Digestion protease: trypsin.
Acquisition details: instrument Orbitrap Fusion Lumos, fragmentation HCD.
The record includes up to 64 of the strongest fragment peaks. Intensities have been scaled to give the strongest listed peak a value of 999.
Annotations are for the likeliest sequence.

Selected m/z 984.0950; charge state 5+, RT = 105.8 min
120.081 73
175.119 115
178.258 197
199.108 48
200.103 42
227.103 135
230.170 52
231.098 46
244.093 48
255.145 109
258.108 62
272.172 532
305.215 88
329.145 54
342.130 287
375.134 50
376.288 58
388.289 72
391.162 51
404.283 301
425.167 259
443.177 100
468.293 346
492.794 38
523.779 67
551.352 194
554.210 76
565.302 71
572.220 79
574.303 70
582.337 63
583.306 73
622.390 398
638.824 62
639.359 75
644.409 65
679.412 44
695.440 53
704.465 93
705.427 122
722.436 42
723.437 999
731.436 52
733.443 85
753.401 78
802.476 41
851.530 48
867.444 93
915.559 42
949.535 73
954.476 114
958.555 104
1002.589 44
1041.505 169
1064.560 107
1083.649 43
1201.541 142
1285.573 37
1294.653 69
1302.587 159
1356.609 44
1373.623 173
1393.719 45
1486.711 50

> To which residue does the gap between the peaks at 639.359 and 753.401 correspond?
They sit 114.042 apart, and that matches asparagine (N) (residue mass 114.043).

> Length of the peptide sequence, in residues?
Its length is 40 residues.

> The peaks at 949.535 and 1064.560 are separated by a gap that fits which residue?
The two peaks differ by 115.025; this matches aspartate (D), residue mass 115.027.

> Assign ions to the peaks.
723.437: b4; 272.172: y2; 622.390: b3; 468.293: y4; 404.283: b1; 342.130: internal PED; 551.352: b2; 1373.623: y13; 1041.505: y10; 1302.587: y12; 1201.541: y11; 227.103: internal PE; 705.427: b4-H2O; 175.119: y1; 954.476: y9; 255.145: y2-NH3; 1064.560: b7; 443.177: internal TPED; 867.444: y8; 704.465: internal K(tmtpro)GTL; 305.215: whole tag; 572.220: internal PEDTE; 753.401: y7; 639.359: y6; 949.535: b6; 120.081: imm F; 1294.653: b9; 644.409: internal PNK(tmtpro); 582.337: y5; 258.108: internal QE; 376.288: a1; 329.145: internal AQE; 695.440: a4; 731.436: internal SPNK(tmtpro); 391.162: internal DQF; 375.134: internal MDQ; 1486.711: y14; 199.108: internal TP; 244.093: internal DQ; 231.098: internal TE; 1393.719: b10; 1356.609: y13-NH3; 915.559: internal PNK(tmtpro)GTL; 200.103: internal AQ; 802.476: b5-H2O

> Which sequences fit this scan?
#1 (tmtpro)-VFATPEDTEVSPNK(tmtpro)GTLSVMDQFAQEIATC(cam)SSNNGNPVPR 99%

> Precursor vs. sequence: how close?
The calculated m/z equals 984.0923; accordingly, the error equals +2.7 ppm.

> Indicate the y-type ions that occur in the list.
y1, y2, y4, y5, y6, y7, y8, y9, y10, y11, y12, y13 and y14.

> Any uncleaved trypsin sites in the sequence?
Yes, 1; the enzyme did not cut after K14.

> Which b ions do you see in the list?
b1, b2, b3, b4, b6, b7, b9 and b10.